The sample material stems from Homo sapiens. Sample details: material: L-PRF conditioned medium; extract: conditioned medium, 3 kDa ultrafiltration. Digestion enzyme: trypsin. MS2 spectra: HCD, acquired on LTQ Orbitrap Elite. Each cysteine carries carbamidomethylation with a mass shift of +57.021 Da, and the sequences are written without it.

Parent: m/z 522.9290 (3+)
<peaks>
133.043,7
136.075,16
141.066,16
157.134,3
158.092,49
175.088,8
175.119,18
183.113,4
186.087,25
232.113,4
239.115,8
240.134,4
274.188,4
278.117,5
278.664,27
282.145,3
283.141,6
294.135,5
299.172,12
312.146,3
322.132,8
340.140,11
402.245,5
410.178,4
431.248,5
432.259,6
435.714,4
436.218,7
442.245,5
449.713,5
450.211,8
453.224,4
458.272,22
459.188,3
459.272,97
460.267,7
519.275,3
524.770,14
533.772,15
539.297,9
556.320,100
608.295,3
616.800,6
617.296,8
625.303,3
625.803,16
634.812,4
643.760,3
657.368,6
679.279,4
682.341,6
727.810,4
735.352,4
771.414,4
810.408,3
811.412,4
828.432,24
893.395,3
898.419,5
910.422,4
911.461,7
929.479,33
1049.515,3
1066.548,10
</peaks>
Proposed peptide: NALW[Oxidation]HTGNTPGQVR [0.90]
Modified residues: oxidation on W4
Calculated monoisotopic mass: 1565.7699 Da
Share of listed intensity explained: 74%
Observed mass: 1565.765 Da
Marked peaks: a2 at 158.09 | y1 at 175.12 | b2 at 186.09 | internal HT at 239.12 | y2 at 274.19 | y5 2+ at 278.66 | b3-NH3 at 282.15 | internal PGQ at 283.14 | b3 at 299.17 | internal W[Oxidation]H-CO at 312.15 | internal W[Oxidation]H at 340.14 | y3 at 402.25 | internal HTGN at 410.18 | y4-NH3 at 442.25 | internal LW[Oxidation]H at 453.22 | y4 at 459.27 | y10-H2O 2+ at 524.77 | y10 2+ at 533.77 | y5-NH3 at 539.30 | y5 at 556.32 | y11-H2O 2+ at 625.80 | y11 2+ at 634.81 | y6 at 657.37 | y12-H2O 2+ at 682.34 | y7 at 771.41 | y8-NH3 at 811.41 | y8 at 828.43 | b8-NH3 at 893.40 | b8 at 910.42 | y9-H2O at 911.46 | y9 at 929.48 | y10-NH3 at 1049.52 | y10 at 1066.55